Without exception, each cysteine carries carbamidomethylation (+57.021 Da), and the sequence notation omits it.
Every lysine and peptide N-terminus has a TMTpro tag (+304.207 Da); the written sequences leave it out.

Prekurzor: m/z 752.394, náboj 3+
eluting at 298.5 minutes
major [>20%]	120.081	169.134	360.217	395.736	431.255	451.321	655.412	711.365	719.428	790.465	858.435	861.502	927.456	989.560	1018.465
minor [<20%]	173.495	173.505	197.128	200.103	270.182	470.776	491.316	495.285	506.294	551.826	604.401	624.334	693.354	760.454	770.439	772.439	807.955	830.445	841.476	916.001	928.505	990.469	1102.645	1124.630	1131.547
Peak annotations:
y1 +K 451.321
y3 +GF 655.412
y4 +D 770.439
y5 +A 841.476
y6 +S 928.505
y8 +PV 1124.630
b3 +DGF 624.334
b4 +S 711.365
b5 +F 858.435
b6 +C 1018.465
b7 +I 1131.547
b4-H2O 693.354
a6 990.469
immonium F 120.081
Leading candidate: DGFSFCIPVSADGFK, probability 99%
Mods: only the fixed ones
Monoisotopic mass: 2254.1589 Da
Share of listed intensity explained: 29%
Cleavages seen: 10 of 14
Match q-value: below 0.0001
Protein: E3 SUMO-protein ligase RanBP2 (Ranbp2, Q9ERU9)

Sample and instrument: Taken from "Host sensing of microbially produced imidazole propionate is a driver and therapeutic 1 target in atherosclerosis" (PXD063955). Taxonomy: Mus musculus. The proteins were cleaved with trypsin. How were the spectra acquired? On Orbitrap Fusion, using HCD.